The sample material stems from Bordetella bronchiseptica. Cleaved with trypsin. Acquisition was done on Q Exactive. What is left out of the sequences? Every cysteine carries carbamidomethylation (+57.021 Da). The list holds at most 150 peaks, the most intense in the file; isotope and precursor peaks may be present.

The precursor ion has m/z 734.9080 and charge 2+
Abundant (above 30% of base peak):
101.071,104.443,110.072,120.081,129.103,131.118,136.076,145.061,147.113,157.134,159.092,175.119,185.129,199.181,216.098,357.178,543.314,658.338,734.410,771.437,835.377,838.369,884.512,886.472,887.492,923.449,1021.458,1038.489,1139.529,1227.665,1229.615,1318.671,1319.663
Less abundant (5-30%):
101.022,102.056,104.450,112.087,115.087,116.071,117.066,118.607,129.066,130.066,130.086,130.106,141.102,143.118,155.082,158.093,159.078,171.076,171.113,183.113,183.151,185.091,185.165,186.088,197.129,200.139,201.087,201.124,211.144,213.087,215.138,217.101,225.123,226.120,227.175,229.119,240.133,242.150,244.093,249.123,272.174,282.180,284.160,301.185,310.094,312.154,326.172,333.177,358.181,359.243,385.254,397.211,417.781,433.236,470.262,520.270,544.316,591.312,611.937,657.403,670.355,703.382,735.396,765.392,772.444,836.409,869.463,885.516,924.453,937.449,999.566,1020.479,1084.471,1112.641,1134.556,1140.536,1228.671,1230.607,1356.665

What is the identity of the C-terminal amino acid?
Arginine (R)

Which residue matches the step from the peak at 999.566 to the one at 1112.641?
Delta = 113.075; match: leucine or isoleucine (L/I) (residue mass 113.084).

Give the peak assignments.
y1 +R	175.119
y6	657.403
y8 +DN	886.472
y9 +L	999.566
y10 +L	1112.641
y11 +D	1227.665
b2 +LQ	242.150
b3 +D	357.178
b4 +L	470.262
y1-NH3	158.093
b2-NH3	225.123
immonium Q	101.071
immonium R-NH3	112.087
b3 13C	358.181
y11 13C	1228.671

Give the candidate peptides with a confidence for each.
- LQDLLDNPGSLKR (secure)
Looks chimeric with: SGALTDSAYENAIR, 2+, precursor 734.36. Ions: b2 145.061, b3 216.098, y3 359.243, y6 765.392, y9 1038.489, y10 1139.529